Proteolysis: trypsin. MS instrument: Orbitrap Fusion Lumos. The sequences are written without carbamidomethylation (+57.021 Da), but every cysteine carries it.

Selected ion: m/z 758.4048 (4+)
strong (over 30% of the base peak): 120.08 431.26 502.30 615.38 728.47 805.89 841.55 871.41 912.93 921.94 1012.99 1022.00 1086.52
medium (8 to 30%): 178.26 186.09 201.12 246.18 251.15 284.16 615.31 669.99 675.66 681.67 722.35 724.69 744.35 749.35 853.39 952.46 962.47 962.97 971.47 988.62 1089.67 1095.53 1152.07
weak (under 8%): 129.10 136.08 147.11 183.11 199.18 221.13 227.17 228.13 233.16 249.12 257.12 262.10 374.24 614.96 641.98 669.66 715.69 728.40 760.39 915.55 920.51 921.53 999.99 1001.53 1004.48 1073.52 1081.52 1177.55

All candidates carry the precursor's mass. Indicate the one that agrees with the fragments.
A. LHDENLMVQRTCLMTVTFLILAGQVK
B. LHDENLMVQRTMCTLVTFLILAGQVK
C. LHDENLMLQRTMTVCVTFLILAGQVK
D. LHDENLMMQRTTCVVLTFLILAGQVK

LHDENLMVQRTCLMTVTFLILAGQVK, listed as A. Ion types: b and y; matched: 24 for A, 21 for B, 20 for C and 18 for D.

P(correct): 99%
Identified fragments: {"120.08": "immonium F", "129.10": "y1-H2O+", "147.11": "y1+", "183.11": "int(TV-H2O)", "186.09": "int(GQ)", "199.18": "int(LI-CO)", "201.12": "int(TV)", "221.13": "int(TF-CO)", "227.17": "int(LI)", "228.13": "int(NL)", "246.18": "y2+", "249.12": "int(TF)", "251.15": "b2+", "257.12": "int(AGQ)", "374.24": "y3+", "431.26": "y4+", "502.30": "y5+", "614.96": "b15+++", "615.38": "y6+", "681.67": "b17+++", "722.35": "b6+", "728.47": "y7+", "749.35": "b12++", "805.89": "b13++", "841.55": "y8+", "853.39": "b7+", "871.41": "b14++", "912.93": "b15-H2O++", "921.94": "b15++", "952.46": "b8+", "962.47": "b16-H2O++", "962.97": "b16-NH3++", "971.47": "b16++", "988.62": "y9+", "1012.99": "b17-H2O++", "1022.00": "b17++", "1086.52": "b18-H2O++", "1089.67": "y10+", "1095.53": "b18++", "1152.07": "b19++"}